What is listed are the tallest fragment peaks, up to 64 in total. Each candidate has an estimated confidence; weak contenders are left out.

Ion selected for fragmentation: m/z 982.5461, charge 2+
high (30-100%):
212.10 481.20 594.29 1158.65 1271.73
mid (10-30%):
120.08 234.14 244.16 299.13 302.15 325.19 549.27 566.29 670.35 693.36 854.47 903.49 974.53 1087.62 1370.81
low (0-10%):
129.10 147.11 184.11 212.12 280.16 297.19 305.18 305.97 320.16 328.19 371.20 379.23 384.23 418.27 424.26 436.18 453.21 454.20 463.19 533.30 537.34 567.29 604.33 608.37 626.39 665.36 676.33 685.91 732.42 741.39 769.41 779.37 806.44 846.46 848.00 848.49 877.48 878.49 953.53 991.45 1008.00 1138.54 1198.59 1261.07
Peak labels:
594.29 b6+
212.10 int PN
481.20 b5+
1158.65 y12+
1271.73 y13+
693.36 b7+
974.53 y10+
1370.81 y14+
566.29 a6+
903.49 y9+
1087.62 y11+
234.14 y2+
325.19 int PNI
299.13 int SPN
305.18 y3+
604.33 y6+
147.11 y1+
453.21 a5+
418.27 y4+
424.26 int PNIV
806.44 b8+
877.48 b9+
129.10 y1-H2O+
184.11 int PN-CO
463.19 b5-H2O+
533.30 y5+
676.33 b7-NH3+
665.36 a7+
848.00 y17++
685.91 y14++
732.42 y7+
846.46 y8+
537.34 int PNIVI
Peptide: [Gln->pyro-Glu]-QASPNIVIALAGNKADLASK (0.99)
Modifications: cyclisation to pyroglutamate on the N-terminus | Molecular formula: C86H146N24O28 | Precursor error: +1.9 ppm | Bond coverage: 16 of 19 | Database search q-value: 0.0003 | From protein: Ras-related protein Rab-5C (RAB5C, P51148) | Protein's organism: Homo sapiens

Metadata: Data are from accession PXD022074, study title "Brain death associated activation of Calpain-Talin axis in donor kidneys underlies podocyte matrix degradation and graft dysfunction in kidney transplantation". The sample comes from Homo sapiens. Conditions of this sample: run type: fraction series; material: kidney cortex biopsy, pooled; fraction: gel slice 19. The protease used was trypsin. Measurements were performed with Q Exactive HF as the instrument.